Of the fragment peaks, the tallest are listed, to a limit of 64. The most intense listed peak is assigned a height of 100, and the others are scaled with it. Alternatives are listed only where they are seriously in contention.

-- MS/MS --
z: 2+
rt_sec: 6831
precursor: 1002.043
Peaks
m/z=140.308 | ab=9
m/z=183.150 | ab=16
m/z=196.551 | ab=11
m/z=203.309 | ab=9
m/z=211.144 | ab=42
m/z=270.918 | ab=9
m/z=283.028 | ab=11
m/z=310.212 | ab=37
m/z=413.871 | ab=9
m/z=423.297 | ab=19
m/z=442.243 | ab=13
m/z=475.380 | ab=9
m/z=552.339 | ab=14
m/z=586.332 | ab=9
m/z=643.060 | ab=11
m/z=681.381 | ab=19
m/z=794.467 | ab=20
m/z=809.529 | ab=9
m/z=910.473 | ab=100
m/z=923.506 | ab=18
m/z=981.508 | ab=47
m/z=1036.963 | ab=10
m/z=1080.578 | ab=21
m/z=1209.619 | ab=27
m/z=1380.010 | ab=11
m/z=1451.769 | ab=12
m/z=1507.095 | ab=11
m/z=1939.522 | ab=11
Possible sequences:
1) PLVIEEIEVAPPQANEVR (prob. 99%)
Modified residues: none | Calculated monoisotopic mass: 2002.0735 Da | Matched intensity: 70% | Cleavages seen: 9 of 17 | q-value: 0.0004 | Source protein: Alcohol dehydrogenase 1-like (LOC115566408, A0A671WYC0) | Residues: 51-68 | Residues whose order the peaks leave open: P1-L2, P11-R18
Matched peaks: 910.473 [y8]; 981.508 [y9]; 211.144 [b2]; 310.212 [b3]; 1209.619 [y11]; 1080.578 [y10]; 794.467 [b7]; 423.297 [b4]; 681.381 [b6]; 923.506 [b8]; 183.150 [a2]; 552.339 [b5]

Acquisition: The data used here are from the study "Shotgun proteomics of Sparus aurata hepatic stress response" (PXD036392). The sample was prepared from Sparus aurata. Recorded for this sample: material: liver; trial: hypoxia; time: 48 h. The proteins had been digested by trypsin. The spectra were recorded on Q Exactive.